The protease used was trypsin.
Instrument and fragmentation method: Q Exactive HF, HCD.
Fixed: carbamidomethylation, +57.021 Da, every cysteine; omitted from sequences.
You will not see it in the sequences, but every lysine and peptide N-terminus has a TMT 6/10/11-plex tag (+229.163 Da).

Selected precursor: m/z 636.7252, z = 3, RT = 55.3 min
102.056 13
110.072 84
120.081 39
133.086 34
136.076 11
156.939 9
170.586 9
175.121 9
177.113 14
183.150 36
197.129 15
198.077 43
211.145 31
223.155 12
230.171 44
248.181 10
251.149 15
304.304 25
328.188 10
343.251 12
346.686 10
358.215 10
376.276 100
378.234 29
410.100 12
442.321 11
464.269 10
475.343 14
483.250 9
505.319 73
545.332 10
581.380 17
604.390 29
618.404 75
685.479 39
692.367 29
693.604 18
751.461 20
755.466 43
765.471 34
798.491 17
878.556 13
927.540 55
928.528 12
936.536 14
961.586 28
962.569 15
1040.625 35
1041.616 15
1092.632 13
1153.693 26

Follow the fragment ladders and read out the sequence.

A precursor at m/z 636.7252 with charge 3+ means a neutral mass of 1907.154 Da.

y series, read from the C-terminus, beginning at water plus a proton (19.018):
y1 376.276: +357.258 = K(+229.16)
y2 505.319: +129.043 = E
y3 618.404: +113.085 = L/I
y4 755.466: +137.062 = H
Final y -> MH+: 1152.70 = an unassigned stretch

Beginning at a proton (1.007), read the b ions from the N-terminus:
b1 343.251: +342.244 = L/I with the terminal +229.16
b ion 798.491: +455.240 = an unassigned stretch
b ion 927.540: +129.049 = E
b ion 1040.625: +113.085 = L/I
b ion 1153.693: +113.068 = L/I

Result: L[455.240]ELLHLEK, incomplete where a mass is shown. Read L as L or I.

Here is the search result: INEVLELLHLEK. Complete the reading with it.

The gap of 455.240 is NEVL, calculated 455.238.
Peptide mass: 1907.150 Da (calculated).

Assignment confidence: 0.99
Assignments: 102.056 is immonium E; 110.072 is immonium H; 223.155 is internal-LH-CO; 230.171 is whole tag; 251.149 is internal-LH; 343.251 is b1; 376.276 is y1; 378.234 is y4^2+; 505.319 is y2; 618.404 is y3; 755.466 is y4; 798.491 is b5; 927.540 is b6; 1040.625 is b7; 1153.693 is b8